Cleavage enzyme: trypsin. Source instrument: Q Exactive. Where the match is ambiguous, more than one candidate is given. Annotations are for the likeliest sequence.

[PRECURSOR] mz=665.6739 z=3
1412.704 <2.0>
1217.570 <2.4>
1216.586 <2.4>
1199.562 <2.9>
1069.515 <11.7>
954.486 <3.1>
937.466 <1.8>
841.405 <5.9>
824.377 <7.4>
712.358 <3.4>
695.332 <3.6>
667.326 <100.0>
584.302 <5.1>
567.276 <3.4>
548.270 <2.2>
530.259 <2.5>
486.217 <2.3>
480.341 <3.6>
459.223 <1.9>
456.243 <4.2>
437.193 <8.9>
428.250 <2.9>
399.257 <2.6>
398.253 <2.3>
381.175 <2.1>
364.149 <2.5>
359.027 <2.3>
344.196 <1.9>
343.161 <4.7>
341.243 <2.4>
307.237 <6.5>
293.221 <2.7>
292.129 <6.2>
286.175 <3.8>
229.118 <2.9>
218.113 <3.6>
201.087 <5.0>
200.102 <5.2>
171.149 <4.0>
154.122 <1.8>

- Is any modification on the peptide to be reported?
  No, nothing to report.

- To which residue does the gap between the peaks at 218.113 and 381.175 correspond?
  For a gap of 163.062, the match is tyrosine (Y), with residue mass 163.063.

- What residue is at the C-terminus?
  Residue: alanine (A).

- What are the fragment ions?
  200.102 [y2-H2O] | 201.087 [y2-NH3] | 218.113 [y2] | 229.118 [b2] | 286.175 [int. LTA] | 343.161 [b3] | 364.149 [y3-NH3] | 381.175 [y3] | 399.257 [int. LTAL] | 428.250 [a4] | 456.243 [b4] | 486.217 [int. QEID] | 548.270 [y5-NH3] | 567.276 [b5-NH3] | 584.302 [b5] | 695.332 [b6-NH3] | 712.358 [b6] | 824.377 [b7-NH3] | 841.405 [b7] | 937.466 [b8-NH3] | 954.486 [b8] | 1069.515 [b9] | 1199.562 [b10-NH3] | 1216.586 [b10] | 1412.704 [b12-H2O]

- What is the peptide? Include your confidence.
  {"LDNLQQEIDFLTALYQA": "very strong"}

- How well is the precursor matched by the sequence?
  +0.1 ppm, based on a calculated m/z of 665.6738.

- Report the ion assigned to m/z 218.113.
  At m/z 218.113: y2, corresponding to the last 2 residues (QA), charge 1+.

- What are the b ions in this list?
  b2, b3, b4, b5, b6, b7, b8, b9 and b10.

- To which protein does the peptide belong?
  Keratin, type II cytoskeletal 1 (KRT1, P04264), residues 305 to 321.